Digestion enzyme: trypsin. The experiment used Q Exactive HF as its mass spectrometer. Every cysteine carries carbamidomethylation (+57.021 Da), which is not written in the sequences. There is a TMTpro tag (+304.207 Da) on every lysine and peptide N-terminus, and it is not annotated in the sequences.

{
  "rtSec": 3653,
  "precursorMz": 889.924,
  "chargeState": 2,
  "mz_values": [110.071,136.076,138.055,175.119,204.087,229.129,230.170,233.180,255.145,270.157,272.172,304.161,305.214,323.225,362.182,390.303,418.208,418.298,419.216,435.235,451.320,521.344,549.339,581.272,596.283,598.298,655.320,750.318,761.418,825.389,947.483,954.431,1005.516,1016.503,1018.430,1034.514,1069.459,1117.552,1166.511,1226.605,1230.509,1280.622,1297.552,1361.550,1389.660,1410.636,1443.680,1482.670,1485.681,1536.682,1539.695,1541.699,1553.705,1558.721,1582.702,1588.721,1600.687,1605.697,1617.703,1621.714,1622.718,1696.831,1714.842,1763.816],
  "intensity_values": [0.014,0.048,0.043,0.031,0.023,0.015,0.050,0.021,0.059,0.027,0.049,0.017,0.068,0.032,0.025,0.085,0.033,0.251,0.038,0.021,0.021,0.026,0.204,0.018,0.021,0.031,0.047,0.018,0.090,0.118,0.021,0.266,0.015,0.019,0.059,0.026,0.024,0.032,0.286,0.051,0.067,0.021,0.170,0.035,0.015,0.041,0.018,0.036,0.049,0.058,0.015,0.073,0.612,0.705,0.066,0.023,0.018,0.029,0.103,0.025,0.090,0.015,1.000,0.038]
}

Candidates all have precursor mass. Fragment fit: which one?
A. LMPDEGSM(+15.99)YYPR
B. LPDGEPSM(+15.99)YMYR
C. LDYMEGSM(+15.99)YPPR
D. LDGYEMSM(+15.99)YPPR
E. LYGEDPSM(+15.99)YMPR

A
Matched b and y ions: 12 for A, 3 for B, 5 for C, 5 for D and 4 for E.

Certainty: 99%
Fragment annotation: imm. Y at 136.076, y1 at 175.119, y2-NH3 at 255.145, y2 at 272.172, intact tag at 305.214, a1 at 390.303, y3-NH3 at 418.208, b1 at 418.298, y3 at 435.235, a2 at 521.344, b2 at 549.339, y4-NH3 at 581.272, y4 at 598.298, b4 at 761.418, y7-CH4SO at 825.389, b6 at 947.483, y8-CH4SO at 954.431, b7-H2O at 1016.503, y8 at 1018.430, b7 at 1034.514, y9-CH4SO at 1069.459, b8-CH4SO at 1117.552, y10-CH4SO at 1166.511, y10 at 1230.509, b9-CH4SO at 1280.622, y11-CH4SO at 1297.552, y11 at 1361.550, b10-CH4SO at 1443.680